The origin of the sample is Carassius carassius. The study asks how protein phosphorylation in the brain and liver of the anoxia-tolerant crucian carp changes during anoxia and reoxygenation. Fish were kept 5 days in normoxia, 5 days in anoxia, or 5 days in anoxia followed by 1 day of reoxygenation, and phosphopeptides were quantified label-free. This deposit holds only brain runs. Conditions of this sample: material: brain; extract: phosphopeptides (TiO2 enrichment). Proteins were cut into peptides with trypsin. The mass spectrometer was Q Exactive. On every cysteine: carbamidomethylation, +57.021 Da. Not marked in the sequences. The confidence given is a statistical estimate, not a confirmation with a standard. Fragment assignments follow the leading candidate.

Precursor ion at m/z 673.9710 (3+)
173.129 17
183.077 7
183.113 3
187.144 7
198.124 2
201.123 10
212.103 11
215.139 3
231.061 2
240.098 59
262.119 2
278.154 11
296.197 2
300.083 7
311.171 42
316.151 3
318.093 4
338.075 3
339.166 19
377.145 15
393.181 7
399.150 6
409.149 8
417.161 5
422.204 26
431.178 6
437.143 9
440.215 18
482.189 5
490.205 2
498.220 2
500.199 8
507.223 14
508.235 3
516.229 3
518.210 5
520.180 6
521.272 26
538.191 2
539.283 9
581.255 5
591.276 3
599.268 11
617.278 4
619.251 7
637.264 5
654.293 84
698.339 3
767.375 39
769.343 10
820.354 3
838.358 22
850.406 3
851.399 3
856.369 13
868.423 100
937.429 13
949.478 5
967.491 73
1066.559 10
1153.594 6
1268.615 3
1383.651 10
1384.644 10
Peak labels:
m/z 868.423: y7
m/z 654.293: y5
m/z 967.491: y8
m/z 240.098: b3-H3PO4
m/z 767.375: y6
m/z 339.166: b4-H3PO4
m/z 440.215: b5-H3PO4
m/z 173.129: internal-VT-CO
m/z 377.145: internal-FND
m/z 507.223: y4
m/z 856.369: b9-H3PO4
m/z 278.154: y2
m/z 201.123: internal-VT
m/z 1066.559: y9
m/z 1384.644: y12 iso1
m/z 1383.651: y12
m/z 769.343: b8-H3PO4
m/z 539.283: b6-H3PO4
m/z 437.143: b4
m/z 409.149: a4
m/z 187.144: internal-TI-CO
m/z 619.251: b6-H2O
m/z 393.181: y3
m/z 300.083: internal-DDS-H2O
m/z 183.077: b2-H3PO4
m/z 520.180: b5-H2O
m/z 431.178: internal-TVDD
m/z 1153.594: y10
m/z 637.264: b6
m/z 949.478: y8-H2O
m/z 417.161: internal-VDDS
m/z 318.093: internal-DDS
m/z 338.075: b3
m/z 215.139: internal-TI
m/z 316.151: internal-TVD
m/z 183.113: internal-VT-H2O
m/z 851.399: y7-NH3
m/z 1268.615: y11
m/z 850.406: y7-H2O
m/z 262.119: internal-FN
m/z 538.191: b5
m/z 231.061: internal-DD
Peptide call: [Acetyl]-AS[Phospho]GVTVDDSVVTIFNDMK
Probability correct: 0.99
Error: +0.2 ppm; Explained intensity: 75%; Neutral mass: 2018.891 Da